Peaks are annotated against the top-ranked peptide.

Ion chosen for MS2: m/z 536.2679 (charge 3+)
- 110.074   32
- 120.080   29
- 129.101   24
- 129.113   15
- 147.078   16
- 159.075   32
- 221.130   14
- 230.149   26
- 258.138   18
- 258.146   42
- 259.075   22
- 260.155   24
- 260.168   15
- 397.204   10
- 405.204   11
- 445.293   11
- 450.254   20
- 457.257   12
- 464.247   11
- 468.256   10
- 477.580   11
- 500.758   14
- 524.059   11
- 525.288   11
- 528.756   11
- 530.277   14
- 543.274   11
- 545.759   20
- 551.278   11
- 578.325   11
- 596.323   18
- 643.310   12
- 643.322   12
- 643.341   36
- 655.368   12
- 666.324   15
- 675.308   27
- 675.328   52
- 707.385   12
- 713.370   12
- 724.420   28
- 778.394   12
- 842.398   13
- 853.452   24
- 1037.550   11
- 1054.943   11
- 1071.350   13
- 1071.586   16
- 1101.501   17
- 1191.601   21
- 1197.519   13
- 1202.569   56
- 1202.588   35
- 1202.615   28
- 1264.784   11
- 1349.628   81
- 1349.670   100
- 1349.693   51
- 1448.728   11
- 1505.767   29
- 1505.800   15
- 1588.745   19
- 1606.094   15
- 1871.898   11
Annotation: y1 = 147.08, y4 = 468.26, y5 = 525.29, y6 = 596.32, y7 = 724.42, y8 = 853.45, y9(2+) = 500.76, y10(2+) = 551.28, y11 = 1202.59, y12 = 1349.67, y12(2+) = 675.33, y13 = 1448.73, y14 = 1505.77, b2 = 159.08, b3 = 258.15, y7-NH3 = 707.39, y10-CH4SO = 1037.55, y12-H2O(2+) = 666.32, a3 = 230.15, p-H2O(3+) = 530.28, Imm-H = 110.07, Imm-F = 120.08
Hits:
- TGVFTTM[Oxidation]EKAGAHLQ	99%
Precursor error: -0.1 ppm
Bonds covered: 12 of 14
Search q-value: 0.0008
Source protein: Glyceraldehyde-3-phosphate dehydrogenase (GAPDH, P04406)
Residues: 99-113
Organism: Homo sapiens
Residues the ladder does not order: A12-L14

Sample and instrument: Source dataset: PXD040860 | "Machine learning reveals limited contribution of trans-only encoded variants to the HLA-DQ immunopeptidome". The biological material was derived from Homo sapiens. Experimental condition: run type: fraction series; strain: IHW09043; material: HLA-homozygous B lymphoblastoid cells; medium: RPMI with 15% fetal bovine serum and sodium pyruvate; extract: HLA-DQ-bound peptides (SPVL3 antibody affinity eluate); fraction: RP-HPLC fraction 22. No protease digestion was performed before the peptides were measured. Tandem mass spectra were obtained on TripleTOF 5600.